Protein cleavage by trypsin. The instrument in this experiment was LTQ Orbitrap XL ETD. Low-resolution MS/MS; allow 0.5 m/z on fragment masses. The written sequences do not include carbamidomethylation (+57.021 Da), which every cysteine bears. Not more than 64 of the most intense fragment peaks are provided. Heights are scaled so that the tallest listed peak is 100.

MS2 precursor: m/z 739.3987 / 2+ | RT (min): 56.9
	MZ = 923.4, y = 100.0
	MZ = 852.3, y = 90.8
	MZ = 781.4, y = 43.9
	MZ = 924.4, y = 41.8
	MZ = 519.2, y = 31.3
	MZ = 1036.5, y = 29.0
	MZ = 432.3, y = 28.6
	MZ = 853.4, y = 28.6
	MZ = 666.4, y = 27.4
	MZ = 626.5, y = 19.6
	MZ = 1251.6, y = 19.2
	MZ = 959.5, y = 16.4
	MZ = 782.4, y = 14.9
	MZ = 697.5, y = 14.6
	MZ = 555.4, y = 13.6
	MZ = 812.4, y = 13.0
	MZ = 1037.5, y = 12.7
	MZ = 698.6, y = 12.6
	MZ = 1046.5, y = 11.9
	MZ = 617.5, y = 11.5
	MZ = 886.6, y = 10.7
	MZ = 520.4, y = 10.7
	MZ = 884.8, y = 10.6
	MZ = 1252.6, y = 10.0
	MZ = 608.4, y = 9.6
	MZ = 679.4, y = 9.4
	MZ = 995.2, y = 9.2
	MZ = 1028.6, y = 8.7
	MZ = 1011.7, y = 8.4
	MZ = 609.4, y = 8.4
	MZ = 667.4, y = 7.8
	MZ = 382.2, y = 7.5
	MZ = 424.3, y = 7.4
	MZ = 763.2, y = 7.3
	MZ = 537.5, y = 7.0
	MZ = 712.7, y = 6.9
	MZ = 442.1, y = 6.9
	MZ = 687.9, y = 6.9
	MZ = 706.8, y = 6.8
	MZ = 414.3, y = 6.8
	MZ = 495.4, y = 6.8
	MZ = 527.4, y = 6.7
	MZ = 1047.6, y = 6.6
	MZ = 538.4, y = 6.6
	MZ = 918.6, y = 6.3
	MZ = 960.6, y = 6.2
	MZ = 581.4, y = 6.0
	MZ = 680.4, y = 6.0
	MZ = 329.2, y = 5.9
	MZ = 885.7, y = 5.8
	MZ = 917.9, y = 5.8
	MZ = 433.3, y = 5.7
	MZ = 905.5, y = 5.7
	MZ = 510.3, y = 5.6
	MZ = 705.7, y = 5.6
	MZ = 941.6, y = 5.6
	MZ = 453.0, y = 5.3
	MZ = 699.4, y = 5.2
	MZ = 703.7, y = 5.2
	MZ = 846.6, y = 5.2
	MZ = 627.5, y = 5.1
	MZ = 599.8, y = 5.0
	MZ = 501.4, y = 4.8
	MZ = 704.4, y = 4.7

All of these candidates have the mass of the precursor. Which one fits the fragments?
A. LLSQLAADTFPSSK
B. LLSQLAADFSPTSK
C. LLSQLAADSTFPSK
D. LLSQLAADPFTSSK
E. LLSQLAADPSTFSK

Answer: B (LLSQLAADFSPTSK). Compare the matched b and y ions: 12 for A, 15 for B, 12 for C, 12 for D and 12 for E.

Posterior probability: 99%
Fragment matches: 923.4 y9, 852.3 y8, 781.4 y7, 924.4 y9 M+1, 519.2 y5, 1036.5 y10, 432.3 y4, 853.4 y8 M+1, 666.4 y6, 626.5 b6 or y12^2+, 1251.6 y12, 959.5 b9, 782.4 y7 M+1, 697.5 b7, 555.4 b5, 812.4 b8, 1037.5 y10 M+1, 1046.5 b10, 617.5 y12-H2O^2+, 520.4 y5 M+1, 1252.6 y12 M+1, 608.4 b6-H2O, 679.4 b7-H2O, 1028.6 b10-H2O, 667.4 y6 M+1, 424.3 b4-H2O, 537.5 b5-H2O, 442.1 b4, 527.4 a5, 1047.6 b10 M+1, 960.6 b9 M+1, 433.3 y4 M+1, 905.5 y9-H2O, 941.6 b9-H2O